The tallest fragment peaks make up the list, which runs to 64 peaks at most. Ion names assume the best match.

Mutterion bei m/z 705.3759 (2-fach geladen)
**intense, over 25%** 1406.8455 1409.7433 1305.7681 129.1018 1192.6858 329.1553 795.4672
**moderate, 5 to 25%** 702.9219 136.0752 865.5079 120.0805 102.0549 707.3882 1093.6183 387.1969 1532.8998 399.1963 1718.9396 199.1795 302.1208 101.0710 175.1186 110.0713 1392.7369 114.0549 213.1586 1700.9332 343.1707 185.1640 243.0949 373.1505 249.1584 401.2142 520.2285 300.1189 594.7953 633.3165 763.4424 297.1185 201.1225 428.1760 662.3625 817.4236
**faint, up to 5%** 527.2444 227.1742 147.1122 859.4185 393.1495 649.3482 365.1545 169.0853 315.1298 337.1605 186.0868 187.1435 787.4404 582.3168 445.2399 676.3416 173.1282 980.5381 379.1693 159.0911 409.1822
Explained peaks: 147.1122 [y1]; 649.3482 [y7]; 302.1208 [b2]; 373.1505 [b3]; 520.2285 [b4]; 633.3165 [b5]; 129.1018 [y1-H2O]; 201.1225 [y2-NH3]; 1409.7433 [prec]; 101.0710 [imm. Q]; 120.0805 [imm. F]
Assignment: [Acetyl]-MQAFLKGTSVSAK
Confidence in the match: 90%
Modifications: acetylation on the N-terminus
Calculated mass: 1408.7384 Da
Share of listed intensity explained: 24%
Source protein: Replication factor C subunit 4 (Rfc4, Q99J62)
Taxon: Mus musculus
Neutral mass: 1408.737 Da

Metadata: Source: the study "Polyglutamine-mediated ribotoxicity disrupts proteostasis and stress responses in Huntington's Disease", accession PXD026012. Species in the dataset: Homo sapiens and Mus musculus. The study asks how polyglutamine-expanded huntingtin disrupts translation, leading to ribosome pausing, collisions and eIF5A depletion in Huntington's disease models. Proteomics was done on isolated polysomes, including RNase-digested polysomes, and on detergent-resistant aggregate fractions from HD mouse brain and cultured cells. Conditions of this sample: method: HCD, Orbitrap MS/MS peak list (MaxQuant). The digestion used trypsin. Charge deconvolution was applied to those fragments whose charge was readable.